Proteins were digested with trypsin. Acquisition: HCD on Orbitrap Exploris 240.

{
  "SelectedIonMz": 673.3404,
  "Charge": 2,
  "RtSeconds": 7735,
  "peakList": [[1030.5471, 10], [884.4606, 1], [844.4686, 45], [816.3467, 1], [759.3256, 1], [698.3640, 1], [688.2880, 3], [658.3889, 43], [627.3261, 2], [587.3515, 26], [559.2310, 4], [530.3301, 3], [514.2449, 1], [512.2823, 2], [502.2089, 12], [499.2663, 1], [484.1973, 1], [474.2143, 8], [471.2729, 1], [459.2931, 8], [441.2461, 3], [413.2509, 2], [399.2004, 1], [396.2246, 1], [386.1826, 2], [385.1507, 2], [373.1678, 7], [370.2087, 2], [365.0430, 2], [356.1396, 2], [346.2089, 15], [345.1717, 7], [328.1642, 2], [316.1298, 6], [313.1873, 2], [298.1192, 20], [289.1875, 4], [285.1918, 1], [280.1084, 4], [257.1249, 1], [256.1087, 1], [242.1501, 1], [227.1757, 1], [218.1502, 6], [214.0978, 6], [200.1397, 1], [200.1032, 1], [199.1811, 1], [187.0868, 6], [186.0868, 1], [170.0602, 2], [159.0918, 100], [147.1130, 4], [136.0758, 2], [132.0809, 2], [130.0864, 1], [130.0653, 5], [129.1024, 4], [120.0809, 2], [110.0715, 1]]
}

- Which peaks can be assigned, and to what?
  147.11: y1 | 218.15: y2 | 289.19: y3 | 346.21: y4 | 459.29: y5 | 530.33: y6 | 587.35: y7 | 658.39: y8 | 844.47: y9 | 1030.55: y10 | 316.13: b2 | 502.21: b3 | 688.29: b4 | 759.33: b5 | 816.35: b6 | 129.10: y1-H2O | 130.09: y1-NH3 | 200.14: y2-H2O | 298.12: b2-H2O | 484.20: b3-H2O | 474.21: a3 | 200.10: int. AGA | 242.15: int. GAI | 313.19: int. AGAI | 345.17: int. WW-CO | 373.17: int. WW | 386.18: int. WAGA | 159.09: imm W

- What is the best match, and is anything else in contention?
  (+42.01)-SWWWAGAIGAAK [0.99]

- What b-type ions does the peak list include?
  b2, b3, b4, b5 and b6.

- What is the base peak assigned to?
  The peak at m/z 159.0918 belongs to imm W, i.e. the immonium ion of tryptophan.

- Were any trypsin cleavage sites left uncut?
  None present.